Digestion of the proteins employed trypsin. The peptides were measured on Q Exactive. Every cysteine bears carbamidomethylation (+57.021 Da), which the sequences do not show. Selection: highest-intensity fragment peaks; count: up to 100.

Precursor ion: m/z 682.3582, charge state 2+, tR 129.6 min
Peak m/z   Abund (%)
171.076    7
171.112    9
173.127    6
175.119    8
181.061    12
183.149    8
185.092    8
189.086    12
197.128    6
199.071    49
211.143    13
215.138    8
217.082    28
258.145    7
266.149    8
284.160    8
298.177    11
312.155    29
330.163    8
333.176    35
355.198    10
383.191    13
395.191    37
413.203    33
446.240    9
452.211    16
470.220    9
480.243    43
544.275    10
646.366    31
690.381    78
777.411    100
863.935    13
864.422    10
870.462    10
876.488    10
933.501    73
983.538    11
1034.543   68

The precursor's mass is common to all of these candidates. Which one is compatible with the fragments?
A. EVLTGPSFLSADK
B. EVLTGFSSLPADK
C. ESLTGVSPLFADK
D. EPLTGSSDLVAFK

Candidate C: ESLTGVSPLFADK.

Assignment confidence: 99%
Fragment assignments: internal PL-CO 183.149, internal SP 185.092, a2 189.086, internal LT-H2O 197.128, b2-H2O 199.071, internal PL 211.143, internal LT 215.138, b2 217.082, internal TGV 258.145, internal VSP-H2O 266.149, internal VSP 284.160, internal SPL 298.177, b3-H2O 312.155, b3 330.163, y3 333.176, b4-H2O 413.203, b5-H2O 470.220, y4 480.243, internal PLFAD 544.275, y6 690.381, y7 777.411, y8 876.488, y9 933.501, y10 1034.543